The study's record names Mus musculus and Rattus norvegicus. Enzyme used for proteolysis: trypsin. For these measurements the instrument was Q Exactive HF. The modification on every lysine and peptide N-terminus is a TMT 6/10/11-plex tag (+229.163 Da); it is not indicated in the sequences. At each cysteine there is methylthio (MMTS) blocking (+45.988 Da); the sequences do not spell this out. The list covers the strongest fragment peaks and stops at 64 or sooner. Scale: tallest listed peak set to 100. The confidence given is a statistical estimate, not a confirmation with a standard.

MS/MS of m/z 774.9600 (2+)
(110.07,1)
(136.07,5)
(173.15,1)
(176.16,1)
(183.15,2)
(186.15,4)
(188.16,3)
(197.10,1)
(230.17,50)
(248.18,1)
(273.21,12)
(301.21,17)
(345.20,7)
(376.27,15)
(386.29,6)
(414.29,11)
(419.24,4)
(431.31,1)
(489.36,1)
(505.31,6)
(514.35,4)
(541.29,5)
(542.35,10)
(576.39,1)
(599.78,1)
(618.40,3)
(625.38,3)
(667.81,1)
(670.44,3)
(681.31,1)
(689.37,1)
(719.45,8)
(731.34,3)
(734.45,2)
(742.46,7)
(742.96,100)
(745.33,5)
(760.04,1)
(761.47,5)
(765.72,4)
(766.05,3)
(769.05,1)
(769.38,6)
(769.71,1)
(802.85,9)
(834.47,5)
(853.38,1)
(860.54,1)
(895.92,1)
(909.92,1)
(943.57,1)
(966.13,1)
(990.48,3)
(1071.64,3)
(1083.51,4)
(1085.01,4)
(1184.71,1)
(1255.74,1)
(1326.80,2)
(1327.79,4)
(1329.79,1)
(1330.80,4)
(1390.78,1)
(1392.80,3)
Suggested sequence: AIQM(+15.99)VANSLK
Posterior probability: 99%
Not ruled out: none
Calculated mass: 1547.9111 Da; Explained intensity: 63%; Bonds covered: 8 of 9; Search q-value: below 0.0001; Measured neutral mass: 1547.905 Da; Order not fixed by the main ion series: A6-N7
Fragment matches: {"376.27": "y1", "489.36": "y2", "576.39": "y3", "761.47": "y5", "860.54": "y6", "301.21": "b1", "414.29": "b2", "542.35": "b3", "943.57": "y7-64", "1071.64": "y8-64", "1184.71": "y9-64", "625.38": "b4-64", "273.21": "a1", "386.29": "a2", "514.35": "a3", "742.96": "precursor-64^2", "230.17": "intact tag"}